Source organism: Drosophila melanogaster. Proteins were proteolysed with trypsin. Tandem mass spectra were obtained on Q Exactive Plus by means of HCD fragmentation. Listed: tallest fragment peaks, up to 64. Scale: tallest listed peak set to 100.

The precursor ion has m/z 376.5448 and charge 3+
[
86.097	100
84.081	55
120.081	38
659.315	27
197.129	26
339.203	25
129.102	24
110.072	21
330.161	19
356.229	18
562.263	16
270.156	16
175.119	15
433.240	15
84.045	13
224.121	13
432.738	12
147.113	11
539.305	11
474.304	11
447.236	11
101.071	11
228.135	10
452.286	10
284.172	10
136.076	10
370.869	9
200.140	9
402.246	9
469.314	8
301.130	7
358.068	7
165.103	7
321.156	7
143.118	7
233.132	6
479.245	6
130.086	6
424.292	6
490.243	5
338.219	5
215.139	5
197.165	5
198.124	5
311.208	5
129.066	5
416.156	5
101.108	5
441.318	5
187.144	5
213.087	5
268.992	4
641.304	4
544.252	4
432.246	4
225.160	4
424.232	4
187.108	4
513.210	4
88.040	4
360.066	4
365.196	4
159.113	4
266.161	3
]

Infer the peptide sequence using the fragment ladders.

The precursor ion at m/z 376.5448 carries charge 3+, so its neutral mass is 1126.613 Da.

We read the y series from the C-terminus, starting from water plus a proton (19.018):
y1 147.113: +128.095 = K
y2 284.172: +137.059 = H
y3 447.236: +163.064 = Y
y4 562.263: +115.027 = D
y5 659.315: +97.052 = P
From the last y ion up to MH+: 468.30 = a gap that this step does not resolve

Series: b; read from: N-terminus; start: a proton (1.007):
b? 356.229: +355.222 = a gap that this step does not resolve
b? 469.314: +113.085 = L/I

What the steps support is [355.222 Da]LPDYHK; they leave the rest open. I and L are not distinguished.

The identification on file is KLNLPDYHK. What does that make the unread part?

355.222 Da is KLN, whose residues add up to 355.222.
The peptide's calculated mass is 1126.613 Da.

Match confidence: 99%
Peak assignments:
- imm(K-NH3), 84.081
- imm(L/I), 86.097
- imm(D), 88.040
- a_1, 101.108
- imm(H), 110.072
- y_1-H2O, 129.102
- y_1-NH3, 130.086
- imm(Y), 136.076
- y_1, 147.113
- internal LN-CO, 200.140
- internal PD, 213.087
- y_3(2+), 224.121
- b_2-NH3, 225.160
- internal LN, 228.135
- y_2-H2O, 266.161
- y_2, 284.172
- internal YH, 301.130
- y_5-H2O(2+), 321.156
- y_5(2+), 330.161
- b_3-H2O, 338.219
- b_3-NH3, 339.203
- b_3, 356.229
- precursor-NH3(3+), 370.869
- internal DYH, 416.156
- a_4, 441.318
- y_3, 447.236
- b_4-NH3, 452.286
- b_4, 469.314
- internal PDYH, 513.210
- y_4-H2O, 544.252
- y_4, 562.263
- y_5-H2O, 641.304
- y_5, 659.315